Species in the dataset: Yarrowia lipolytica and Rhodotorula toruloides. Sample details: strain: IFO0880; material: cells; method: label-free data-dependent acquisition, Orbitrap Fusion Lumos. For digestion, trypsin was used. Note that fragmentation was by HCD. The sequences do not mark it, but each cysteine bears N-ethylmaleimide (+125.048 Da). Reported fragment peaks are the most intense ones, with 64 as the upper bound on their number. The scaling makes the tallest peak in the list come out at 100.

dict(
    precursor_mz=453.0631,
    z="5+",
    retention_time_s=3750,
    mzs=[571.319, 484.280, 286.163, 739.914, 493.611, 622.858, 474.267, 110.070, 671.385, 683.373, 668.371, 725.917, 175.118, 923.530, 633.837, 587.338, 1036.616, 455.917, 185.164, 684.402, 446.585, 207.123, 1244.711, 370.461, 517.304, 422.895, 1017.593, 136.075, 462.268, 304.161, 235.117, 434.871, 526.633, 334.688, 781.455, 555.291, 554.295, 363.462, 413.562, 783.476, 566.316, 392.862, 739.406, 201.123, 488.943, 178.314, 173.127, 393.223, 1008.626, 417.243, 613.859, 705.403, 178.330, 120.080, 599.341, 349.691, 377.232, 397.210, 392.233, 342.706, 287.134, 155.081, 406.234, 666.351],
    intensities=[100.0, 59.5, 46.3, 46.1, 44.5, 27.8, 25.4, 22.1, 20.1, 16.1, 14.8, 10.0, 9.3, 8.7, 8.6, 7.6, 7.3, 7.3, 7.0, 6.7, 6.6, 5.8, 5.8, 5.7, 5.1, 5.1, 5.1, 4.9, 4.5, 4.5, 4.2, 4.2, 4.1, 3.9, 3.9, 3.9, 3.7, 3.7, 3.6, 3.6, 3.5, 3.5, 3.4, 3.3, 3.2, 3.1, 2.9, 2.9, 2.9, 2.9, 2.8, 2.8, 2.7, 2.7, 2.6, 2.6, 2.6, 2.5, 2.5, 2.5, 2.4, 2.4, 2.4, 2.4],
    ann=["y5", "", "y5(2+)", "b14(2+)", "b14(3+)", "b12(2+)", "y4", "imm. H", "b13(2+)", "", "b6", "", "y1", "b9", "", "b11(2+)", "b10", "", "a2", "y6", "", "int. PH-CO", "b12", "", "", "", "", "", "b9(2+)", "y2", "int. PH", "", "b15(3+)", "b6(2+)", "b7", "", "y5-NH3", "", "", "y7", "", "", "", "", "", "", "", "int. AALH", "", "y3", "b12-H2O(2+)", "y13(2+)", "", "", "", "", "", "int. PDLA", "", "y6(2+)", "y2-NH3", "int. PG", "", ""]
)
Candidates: {"LVRSPDLAALHAPHVLPGIER": "99%"}
Formula: C102H169N31O27 | Mass error: -0.6 ppm | Explained intensity: 70% | Backbone bonds with an ion: 15 of 20 | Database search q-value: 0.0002 | Measured neutral mass: 2260.279 Da | Stretches of unproven order: L1-D6